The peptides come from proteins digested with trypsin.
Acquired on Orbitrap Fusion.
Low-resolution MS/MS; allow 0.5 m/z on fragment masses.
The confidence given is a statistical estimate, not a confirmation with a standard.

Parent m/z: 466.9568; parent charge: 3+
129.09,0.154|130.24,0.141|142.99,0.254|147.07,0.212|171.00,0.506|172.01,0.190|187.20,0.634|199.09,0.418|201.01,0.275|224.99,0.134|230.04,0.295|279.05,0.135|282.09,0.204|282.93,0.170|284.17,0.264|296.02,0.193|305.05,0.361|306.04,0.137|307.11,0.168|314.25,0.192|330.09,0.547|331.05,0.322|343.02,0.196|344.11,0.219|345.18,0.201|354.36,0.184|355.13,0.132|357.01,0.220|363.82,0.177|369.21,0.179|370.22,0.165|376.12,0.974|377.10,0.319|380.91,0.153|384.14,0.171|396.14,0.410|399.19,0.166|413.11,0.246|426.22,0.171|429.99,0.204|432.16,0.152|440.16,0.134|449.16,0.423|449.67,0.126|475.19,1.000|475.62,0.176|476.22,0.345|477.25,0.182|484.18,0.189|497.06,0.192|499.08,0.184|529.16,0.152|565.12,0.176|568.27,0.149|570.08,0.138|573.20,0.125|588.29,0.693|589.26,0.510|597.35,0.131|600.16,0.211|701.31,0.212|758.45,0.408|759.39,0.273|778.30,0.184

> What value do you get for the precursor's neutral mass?
1397.849 Da, found by subtracting 1.00728 from the m/z and multiplying the difference by 3.

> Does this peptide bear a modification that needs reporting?
No, nothing to report.

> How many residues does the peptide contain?
Residues: 14.

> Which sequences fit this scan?
1) VVTLDIGLLVAGTK	99%

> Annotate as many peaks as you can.
147.07  y1 +K
305.05  y3 +GT
376.12  y4 +A
475.19  y5 +V
588.29  y6 +L
701.31  y7 +L
758.45  y8 +G
199.09  b2 +VV
413.11  b4 +TL
230.04  y2-H2O
282.09  b3-H2O
171.00  a2
377.10  y4 13C

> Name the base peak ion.
Ion: y5. m/z: 475.19. Corresponds to the last 5 residues (VAGTK), charge 1+.

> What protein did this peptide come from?
ATPase AAA-2 (Tery_2437, Q112C2), residues 238 to 251.

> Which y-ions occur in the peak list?
y1, y3, y4, y5, y6, y7 and y8.